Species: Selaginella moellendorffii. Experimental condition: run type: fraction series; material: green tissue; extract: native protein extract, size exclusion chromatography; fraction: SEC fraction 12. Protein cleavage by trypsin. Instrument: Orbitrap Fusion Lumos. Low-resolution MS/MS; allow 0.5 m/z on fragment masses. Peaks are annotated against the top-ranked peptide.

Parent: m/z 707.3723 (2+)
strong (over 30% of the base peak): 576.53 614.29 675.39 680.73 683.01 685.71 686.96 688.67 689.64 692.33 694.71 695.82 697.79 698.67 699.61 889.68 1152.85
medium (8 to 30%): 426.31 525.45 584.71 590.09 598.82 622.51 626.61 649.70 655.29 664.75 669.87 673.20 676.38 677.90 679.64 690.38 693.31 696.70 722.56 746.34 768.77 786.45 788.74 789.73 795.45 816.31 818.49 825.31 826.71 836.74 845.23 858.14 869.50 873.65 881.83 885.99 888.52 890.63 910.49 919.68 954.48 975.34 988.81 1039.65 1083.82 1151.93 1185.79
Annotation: 675.39 y6, 788.74 y7 +I, 889.68 y8 +T, 988.81 y9 +V, 1151.93 y10 +Y, 576.53 y10^2, 426.31 b3 +YVY, 525.45 b4 +V, 626.61 b5 +T, 826.71 b7 +IS, 698.67 prec-H2O^2, 676.38 y6 isotope, 890.63 y8 isotope
Putative peptide: YVYVTISEVNAR - 0.99
Chemical formula: C64H100N16O20 | Calculated mass: 1412.7300 Da | Error: +0.0 ppm | Explained intensity: 24% | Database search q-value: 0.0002 | Protein's organism: Selaginella moellendorffii | Order taken from the database: Y1-V2, E8-R12